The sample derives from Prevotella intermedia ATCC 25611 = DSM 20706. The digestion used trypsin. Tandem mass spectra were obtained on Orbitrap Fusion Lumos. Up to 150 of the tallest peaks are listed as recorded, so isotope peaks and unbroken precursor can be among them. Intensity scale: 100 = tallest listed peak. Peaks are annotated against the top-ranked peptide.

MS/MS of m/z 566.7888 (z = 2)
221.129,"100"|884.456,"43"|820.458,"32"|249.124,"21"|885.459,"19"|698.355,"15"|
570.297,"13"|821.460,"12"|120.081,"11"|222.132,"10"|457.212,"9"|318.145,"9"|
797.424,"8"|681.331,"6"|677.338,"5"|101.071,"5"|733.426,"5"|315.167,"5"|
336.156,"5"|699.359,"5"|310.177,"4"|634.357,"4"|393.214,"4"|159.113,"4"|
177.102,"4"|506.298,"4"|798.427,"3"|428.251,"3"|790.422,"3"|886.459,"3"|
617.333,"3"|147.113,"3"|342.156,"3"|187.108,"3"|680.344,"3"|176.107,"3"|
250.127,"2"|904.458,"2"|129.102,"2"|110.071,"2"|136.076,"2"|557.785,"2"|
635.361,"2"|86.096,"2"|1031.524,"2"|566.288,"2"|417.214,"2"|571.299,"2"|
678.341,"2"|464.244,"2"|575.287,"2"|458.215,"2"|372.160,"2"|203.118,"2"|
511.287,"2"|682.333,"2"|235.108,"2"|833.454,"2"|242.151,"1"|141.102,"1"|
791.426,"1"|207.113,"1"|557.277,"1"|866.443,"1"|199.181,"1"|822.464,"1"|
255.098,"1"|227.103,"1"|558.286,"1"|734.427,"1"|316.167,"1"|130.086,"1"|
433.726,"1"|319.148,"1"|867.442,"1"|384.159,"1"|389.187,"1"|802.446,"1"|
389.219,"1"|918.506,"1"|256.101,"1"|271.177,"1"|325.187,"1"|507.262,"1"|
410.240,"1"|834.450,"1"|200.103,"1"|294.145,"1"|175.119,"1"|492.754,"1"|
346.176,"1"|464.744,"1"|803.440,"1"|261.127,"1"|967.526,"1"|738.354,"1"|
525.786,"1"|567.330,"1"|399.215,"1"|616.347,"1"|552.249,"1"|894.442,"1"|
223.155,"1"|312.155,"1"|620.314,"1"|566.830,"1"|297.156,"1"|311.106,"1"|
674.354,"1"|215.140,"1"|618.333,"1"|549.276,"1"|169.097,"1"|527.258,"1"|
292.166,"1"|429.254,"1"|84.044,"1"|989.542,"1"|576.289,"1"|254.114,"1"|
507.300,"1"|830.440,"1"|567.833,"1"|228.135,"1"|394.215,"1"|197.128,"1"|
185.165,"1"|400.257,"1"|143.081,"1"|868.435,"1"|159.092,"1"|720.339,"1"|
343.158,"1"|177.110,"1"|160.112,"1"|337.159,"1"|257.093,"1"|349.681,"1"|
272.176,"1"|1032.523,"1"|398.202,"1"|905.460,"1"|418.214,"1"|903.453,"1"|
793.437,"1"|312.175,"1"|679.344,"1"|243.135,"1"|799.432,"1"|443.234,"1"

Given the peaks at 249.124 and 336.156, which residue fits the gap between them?
That is a gap of 87.032, so it matches serine (S) (residue mass 87.032).

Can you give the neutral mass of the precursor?
Applying (m/z − 1.00728) × 2 yields 1131.563 Da.

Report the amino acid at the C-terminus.
It is lysine (K).

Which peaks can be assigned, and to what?
imm. Q-NH3 = 84.044; imm. L/I = 86.096; imm. Q = 101.071; imm. F = 120.081; y1-H2O = 129.102; y1-NH3 = 130.086; imm. Y = 136.076; y1 = 147.113; SV-CO internal = 159.113; SV-H2O internal = 169.097; SV internal = 187.108; FS-CO internal = 207.113; a2 = 221.129; a2 13C = 222.132; VQ internal = 228.135; FS internal = 235.108; QL internal = 242.151; b2 = 249.124; b2 13C = 250.127; LM[Oxidation] internal = 261.127; y2-H2O = 292.166; SVQ-H2O internal = 297.156; y2 = 310.177; M[Oxidation]Y internal = 311.106; SVQ internal = 315.167; SVQ internal 13C = 316.167; b3-H2O = 318.145; b3-H2O 13C = 319.148; b3 = 336.156; b3 13C = 337.159; y5++ = 349.681; QLM[Oxidation] internal = 389.187; y3-CH4SO = 393.214; y3-CH4SO 13C = 394.215; y6++ = 399.215; b4-H2O = 417.214; b4-H2O 13C = 418.214; SVQL internal = 428.251; SVQL internal 13C = 429.254; y7-H2O++ = 433.726; y3 = 457.212; y3 13C = 458.215; y4-CH4SO = 506.298; y8-H2O++ = 507.262; y4-CH4SO 13C = 507.300; QLM[Oxidation]Y internal = 552.249; precursor-H2O++ = 557.785; precursor-H2O++ 13C = 558.286; y4 = 570.297; y4 13C = 571.299; y5-CH4SO = 634.357; y5-CH4SO 13C = 635.361; y5-NH3 = 681.331; y5-NH3 13C = 682.333; y5 = 698.355; y5 13C = 699.359; y6-CH4SO = 733.426; y6-CH4SO 13C = 734.427; y6 = 797.424; y6 13C = 798.427; y6 13C2 = 799.432; y7-CH4SO = 820.458; y7-CH4SO 13C = 821.460; y7-CH4SO 13C2 = 822.464; y7-H2O = 866.443; y7-H2O 13C = 867.442; y7 = 884.456; y7 13C = 885.459; y7 13C2 = 886.459; y8-CH4SO = 967.526; y8 = 1031.524; y8 13C = 1032.523

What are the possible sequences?
  TFSVQLM[Oxidation]YK (confidence 0.99)

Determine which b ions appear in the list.
b2 and b3.

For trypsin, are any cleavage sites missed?
Zero.